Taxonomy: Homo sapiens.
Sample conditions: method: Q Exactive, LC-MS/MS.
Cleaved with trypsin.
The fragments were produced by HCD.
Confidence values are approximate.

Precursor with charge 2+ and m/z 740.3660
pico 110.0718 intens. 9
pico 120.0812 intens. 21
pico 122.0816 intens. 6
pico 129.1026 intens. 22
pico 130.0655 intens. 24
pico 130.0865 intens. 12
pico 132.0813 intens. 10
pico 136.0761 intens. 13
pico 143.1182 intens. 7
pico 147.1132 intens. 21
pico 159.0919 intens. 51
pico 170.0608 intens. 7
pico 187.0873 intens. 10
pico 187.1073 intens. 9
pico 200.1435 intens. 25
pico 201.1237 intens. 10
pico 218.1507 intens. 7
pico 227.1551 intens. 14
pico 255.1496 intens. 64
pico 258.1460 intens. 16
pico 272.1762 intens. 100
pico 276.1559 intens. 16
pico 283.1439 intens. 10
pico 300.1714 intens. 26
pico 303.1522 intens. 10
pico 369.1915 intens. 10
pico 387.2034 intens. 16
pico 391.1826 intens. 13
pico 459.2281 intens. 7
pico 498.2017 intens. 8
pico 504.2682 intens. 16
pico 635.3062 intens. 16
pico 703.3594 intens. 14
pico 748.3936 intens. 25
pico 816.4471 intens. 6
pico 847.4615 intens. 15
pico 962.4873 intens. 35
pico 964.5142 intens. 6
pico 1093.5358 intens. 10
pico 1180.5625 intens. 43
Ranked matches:
1. WLSMN[Deamidated]VLMLDEK - 99%
Chemical formula: C66H106N14O20S2 | Precursor mass error: +1.7 ppm | Share of listed intensity explained: 63% | Taxon: Homo sapiens | Stretches of unproven order: W1-L2
Annotation: y1-H2O (129.1026), y1-NH3 (130.0865), y1 (147.1132), imm. W (159.0919), int(LS) (201.1237), y2-H2O (258.1460), a2 (272.1762), y2 (276.1559), b2 (300.1714), b3-H2O (369.1915), b3 (387.2034), y3 (391.1826), int(MN[Deamidated]VL) (459.2281), y4 (504.2682), y5 (635.3062), y6 (748.3936), y7 (847.4615), y8 (962.4873), y9 (1093.5358), y10 (1180.5625)